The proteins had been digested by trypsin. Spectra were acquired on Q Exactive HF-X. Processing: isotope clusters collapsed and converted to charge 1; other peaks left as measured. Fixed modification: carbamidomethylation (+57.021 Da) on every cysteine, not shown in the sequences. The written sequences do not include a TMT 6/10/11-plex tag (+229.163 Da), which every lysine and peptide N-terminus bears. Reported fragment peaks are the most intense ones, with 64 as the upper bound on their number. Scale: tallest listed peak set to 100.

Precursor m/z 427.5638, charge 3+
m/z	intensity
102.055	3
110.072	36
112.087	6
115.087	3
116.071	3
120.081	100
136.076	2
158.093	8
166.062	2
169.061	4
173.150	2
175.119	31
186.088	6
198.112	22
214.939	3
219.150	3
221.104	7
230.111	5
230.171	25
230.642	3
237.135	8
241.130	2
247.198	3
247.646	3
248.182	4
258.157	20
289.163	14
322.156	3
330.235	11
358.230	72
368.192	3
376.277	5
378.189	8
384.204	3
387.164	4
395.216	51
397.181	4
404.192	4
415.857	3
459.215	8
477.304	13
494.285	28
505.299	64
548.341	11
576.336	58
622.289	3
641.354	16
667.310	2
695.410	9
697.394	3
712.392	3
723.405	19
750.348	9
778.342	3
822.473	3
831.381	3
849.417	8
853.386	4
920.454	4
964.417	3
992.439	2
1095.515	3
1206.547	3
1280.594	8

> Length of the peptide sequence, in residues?
The peptide has 8 residues.

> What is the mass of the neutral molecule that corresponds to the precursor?
In daltons, 1279.670, from (m/z − 1.00728) × 3.

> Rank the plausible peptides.
QFAFVHM[Oxidation]R
Assignment confidence: confident, 99%

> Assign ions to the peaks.
- 120.081: immonium F
- 358.230: b1
- 505.299: b2
- 576.336: b3
- 395.216: y3-CH4SO
- 110.072: immonium H
- 175.119: y1
- 494.285: y4-CH4SO
- 230.171: tag ion
- 198.112: y3-CH4SO++
- 258.157: y2-CH4SO
- 723.405: b4
- 641.354: y5-CH4SO
- 477.304: a2
- 548.341: a3
- 330.235: a1
- 695.410: a4
- 459.215: y3
- 158.093: y1-NH3
- 237.135: internal VH
- 112.087: immonium R-NH3
- 230.111: y3++
- 712.392: y6-CH4SO
- 322.156: y2
- 822.473: b5
- 384.204: internal FVH

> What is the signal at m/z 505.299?
m/z: 505.299 | Ion: b2 | Description: the first 2 residues (QF), charge 1+

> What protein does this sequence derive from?
RNA-binding protein 14 (RBM14, Q96PK6), residues 36 to 43.